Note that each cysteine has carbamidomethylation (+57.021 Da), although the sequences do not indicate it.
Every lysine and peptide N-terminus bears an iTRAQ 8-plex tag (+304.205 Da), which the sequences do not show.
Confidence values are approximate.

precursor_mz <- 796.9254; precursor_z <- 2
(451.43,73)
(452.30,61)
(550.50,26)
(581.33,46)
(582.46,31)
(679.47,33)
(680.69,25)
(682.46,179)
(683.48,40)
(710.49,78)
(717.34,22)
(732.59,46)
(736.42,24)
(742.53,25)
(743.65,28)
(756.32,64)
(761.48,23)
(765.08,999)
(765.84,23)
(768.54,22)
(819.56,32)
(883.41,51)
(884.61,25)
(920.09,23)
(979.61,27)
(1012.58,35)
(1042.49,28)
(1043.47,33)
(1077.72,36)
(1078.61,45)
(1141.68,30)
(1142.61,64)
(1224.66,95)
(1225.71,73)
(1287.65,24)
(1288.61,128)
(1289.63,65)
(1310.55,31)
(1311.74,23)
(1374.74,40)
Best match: FEEGM(ox)EVK, confident, 99%
PTMs: oxidation on M5 | Monoisotopic mass: 1591.8377 Da | Matched intensity: 24% | Backbone bonds with an ion: 6 of 7 | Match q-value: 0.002 | Protein: tRNA 4-demethylwyosine synthase (AdoMet-dependent) (Tyw1, A0ABZ3NNP0) | Location: 571-578 | Measured neutral mass: 1591.836 Da
Matched peaks:
a_3	682.46
b_3	710.49
y_1	451.43
b_7	1142.61
b_1	452.30
b_2	581.33
y_6	1012.58
b_6	1043.47
y_3	679.47
y_7	1141.68
y_2	550.50

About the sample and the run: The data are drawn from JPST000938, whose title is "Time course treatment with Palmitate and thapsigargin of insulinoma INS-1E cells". Species of origin: Rattus rattus. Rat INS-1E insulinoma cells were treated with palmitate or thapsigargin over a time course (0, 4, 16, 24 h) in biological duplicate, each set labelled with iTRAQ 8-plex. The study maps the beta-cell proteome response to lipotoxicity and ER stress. Sample details: material: INS-1E insulinoma cells; strain: INS-1E. Protease used: trypsin. The spectra come from LTQ Orbitrap Velos, and fragmentation was by CID. Fragment m/z values are accurate only to about 0.5.